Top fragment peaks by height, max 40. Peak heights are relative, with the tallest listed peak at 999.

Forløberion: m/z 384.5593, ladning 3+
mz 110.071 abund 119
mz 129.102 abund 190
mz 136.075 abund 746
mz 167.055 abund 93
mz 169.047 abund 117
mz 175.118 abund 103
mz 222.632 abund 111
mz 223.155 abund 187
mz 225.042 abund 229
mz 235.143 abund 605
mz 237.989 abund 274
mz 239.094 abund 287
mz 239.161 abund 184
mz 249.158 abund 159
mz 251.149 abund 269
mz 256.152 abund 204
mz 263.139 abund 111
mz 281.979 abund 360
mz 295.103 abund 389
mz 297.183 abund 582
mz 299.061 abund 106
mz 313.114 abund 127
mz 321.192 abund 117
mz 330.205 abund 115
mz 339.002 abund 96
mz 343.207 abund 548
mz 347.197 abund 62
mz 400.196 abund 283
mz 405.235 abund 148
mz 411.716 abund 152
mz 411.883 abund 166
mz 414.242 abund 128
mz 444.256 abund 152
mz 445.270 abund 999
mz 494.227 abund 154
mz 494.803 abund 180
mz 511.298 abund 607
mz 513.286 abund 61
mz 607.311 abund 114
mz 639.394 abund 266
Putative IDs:
1) YVHIKPAPAR (near certain)
Monoisotopic mass: 1150.6611 Da; Explained intensity: 64%; Organism: Homo sapiens; Neutral mass: 1150.656 Da; Order taken from the database: P8-A9
Fragment matches: 110.07 = H immonium | 136.08 = Y immonium | 175.12 = y1 | 223.16 = int(HI-CO) | 235.14 = a2 | 251.15 = int(HI) | 256.15 = y5^2 | 263.14 = b2 | 297.18 = y8^3 | 321.19 = b5^2 | 330.21 = y9^3 | 343.21 = y3 | 400.20 = b3 | 405.24 = b7^2 | 414.24 = y4 | 445.27 = y8^2 | 494.80 = y9^2 | 511.30 = y5 | 513.29 = b4 | 639.39 = y6

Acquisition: The biological source of the sample is Homo sapiens. Acquired with HCD fragmentation.